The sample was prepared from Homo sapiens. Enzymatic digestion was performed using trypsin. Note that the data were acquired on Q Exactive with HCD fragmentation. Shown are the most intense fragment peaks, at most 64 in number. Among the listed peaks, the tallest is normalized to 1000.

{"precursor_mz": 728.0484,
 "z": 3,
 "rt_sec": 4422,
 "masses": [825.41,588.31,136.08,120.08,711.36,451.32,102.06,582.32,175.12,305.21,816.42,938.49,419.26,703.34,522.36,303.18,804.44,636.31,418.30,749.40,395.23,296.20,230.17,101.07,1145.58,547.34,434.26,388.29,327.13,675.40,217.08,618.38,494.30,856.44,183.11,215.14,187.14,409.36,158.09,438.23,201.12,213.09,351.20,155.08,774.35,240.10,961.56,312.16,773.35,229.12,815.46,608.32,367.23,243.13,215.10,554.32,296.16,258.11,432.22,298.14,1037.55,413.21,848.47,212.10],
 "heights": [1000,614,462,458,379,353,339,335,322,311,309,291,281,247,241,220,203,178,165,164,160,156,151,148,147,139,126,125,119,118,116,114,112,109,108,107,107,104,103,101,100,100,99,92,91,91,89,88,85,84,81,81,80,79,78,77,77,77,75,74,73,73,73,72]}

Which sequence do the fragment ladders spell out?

Precursor: m/z 728.0484; charge: 3+; neutral mass: 2181.123 Da.

Reading the y ions from the C-terminus, with water plus a proton (19.018) as the start:
y1 175.12: +156.10 = R
y2 303.18: +128.06 = Q
y3 432.22: +129.04 = E
y? 588.31: +156.09 = a gap, perhaps R, or G + V
y? 703.34: +115.03 = D
y? 816.42: +113.08 = L/I
y? 1145.58: +329.16 = residues not identified by this step
From the final y ion to the full peptide (MH+): 1036.55 = residues not identified by this step

Here is the b series, read from the N-terminus and starting from a proton (1.007):
b1 419.26: +418.25 = N with the terminal +304.21
b2 582.32: +163.06 = Y
b3 711.36: +129.04 = E
b4 825.41: +114.05 = N
b5 938.49: +113.08 = L/I

b 938.49 plus y 1145.58 differs from the neutral mass plus two protons by 99.07 = V

Putting the steps together: (tmtpro)-NYENLV[329.16]LD[156.09]EQR. This is not a full sequence. Read L as L or I.

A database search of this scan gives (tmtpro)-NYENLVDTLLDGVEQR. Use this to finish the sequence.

329.16 = DTL (calculated 329.159)
156.09 = GV (calculated 156.090)
The peptide's calculated mass is 2181.124 Da.

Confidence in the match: secure
Identified fragments:
101.07	Q immonium
102.06	E immonium
136.08	Y immonium
158.09	y1-NH3
175.12	y1
187.14	int TL-CO
201.12	int LD-CO
215.10	int VD
215.14	int TL
217.08	int DT
229.12	int LD
240.10	int EQ-H2O
258.11	int EQ
303.18	y2
305.21	tag ion
419.26	b1
432.22	y3
554.32	a2
582.32	b2
588.31	y5
703.34	y6
711.36	b3
816.42	y7
825.41	b4
938.49	b5
1145.58	y10